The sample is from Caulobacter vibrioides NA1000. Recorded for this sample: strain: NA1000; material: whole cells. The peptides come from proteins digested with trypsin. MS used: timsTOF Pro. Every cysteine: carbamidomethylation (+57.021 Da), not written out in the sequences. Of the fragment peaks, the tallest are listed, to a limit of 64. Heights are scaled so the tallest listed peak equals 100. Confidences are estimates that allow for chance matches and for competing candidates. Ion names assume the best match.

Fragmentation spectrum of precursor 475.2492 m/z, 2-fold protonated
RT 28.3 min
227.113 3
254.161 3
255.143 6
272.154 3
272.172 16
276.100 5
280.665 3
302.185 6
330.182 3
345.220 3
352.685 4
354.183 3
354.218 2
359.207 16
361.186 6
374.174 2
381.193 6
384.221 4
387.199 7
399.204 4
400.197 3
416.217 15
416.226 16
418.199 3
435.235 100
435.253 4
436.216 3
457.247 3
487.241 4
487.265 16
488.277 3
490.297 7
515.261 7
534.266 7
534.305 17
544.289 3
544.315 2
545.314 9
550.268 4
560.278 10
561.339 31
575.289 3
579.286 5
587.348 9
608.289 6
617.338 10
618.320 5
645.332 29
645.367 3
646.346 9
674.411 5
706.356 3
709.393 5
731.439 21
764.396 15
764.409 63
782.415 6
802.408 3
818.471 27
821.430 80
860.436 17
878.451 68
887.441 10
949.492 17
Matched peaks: 272.17 y2 +PR, 435.24 y3 +Y, 534.31 y4 +V, 617.34 y5 +T(-h2o), 764.41 y6 +F, 821.43 y7 +G, 878.45 y8 +G, 515.26 b6, 254.16 y2-H2O, 255.14 y2-NH3, 860.44 y8-H2O, 487.27 a6, 949.49 precursor, 330.18 int. FT(-h2o)V
Candidates, best first: {"AGGFT(-h2o)VYPR": "fairly confident, 90%"}
Modifications: dehydration on T5
Chemical formula: C45H64N12O11
Theoretical neutral mass: 948.4818 Da
Precursor mass error: +2.2 ppm
Bonds covered: 7 of 8
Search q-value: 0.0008
Protein match: Beta-barrel porin type 2 (CCNA_00162, A0A0H3C3X1)